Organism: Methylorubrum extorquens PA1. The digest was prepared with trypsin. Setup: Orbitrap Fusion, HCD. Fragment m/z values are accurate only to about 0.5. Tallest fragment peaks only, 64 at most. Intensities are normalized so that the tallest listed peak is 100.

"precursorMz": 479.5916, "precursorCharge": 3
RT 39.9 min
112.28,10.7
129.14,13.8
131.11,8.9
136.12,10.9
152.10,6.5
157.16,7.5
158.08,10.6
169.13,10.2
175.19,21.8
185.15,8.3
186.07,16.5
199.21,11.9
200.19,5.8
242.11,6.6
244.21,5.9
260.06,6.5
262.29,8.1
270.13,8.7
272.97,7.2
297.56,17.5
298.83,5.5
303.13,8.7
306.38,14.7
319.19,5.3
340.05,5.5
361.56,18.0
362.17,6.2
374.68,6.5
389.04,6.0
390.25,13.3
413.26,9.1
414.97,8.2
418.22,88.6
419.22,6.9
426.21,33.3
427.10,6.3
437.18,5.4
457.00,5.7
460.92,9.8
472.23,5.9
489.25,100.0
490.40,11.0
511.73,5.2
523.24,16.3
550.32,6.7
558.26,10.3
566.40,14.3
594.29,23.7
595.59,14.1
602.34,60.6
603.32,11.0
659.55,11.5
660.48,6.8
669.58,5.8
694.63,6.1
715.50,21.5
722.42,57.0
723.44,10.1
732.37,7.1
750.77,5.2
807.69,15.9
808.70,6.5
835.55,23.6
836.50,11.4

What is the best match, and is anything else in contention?
1) RPGDPAQIIAGADR (confident, 99%)

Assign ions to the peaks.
{"129.14": "a1+", "157.16": "y1-H2O+", "158.08": "y1-NH3+", "175.19": "y1+", "262.29": "b5++", "361.56": "b7++", "413.26": "y8-H2O++", "418.22": "y4+", "419.22": "y4+ M+1", "426.21": "b4+", "427.10": "b4+ M+1", "472.23": "y5-NH3+", "489.25": "y5+", "490.40": "y5+ M+1", "523.24": "b5+", "594.29": "b6+", "602.34": "y6+", "603.32": "y6+ M+1", "715.50": "y7+", "722.42": "b7+", "723.44": "b7+ M+1", "835.55": "b8+", "836.50": "b8+ M+1"}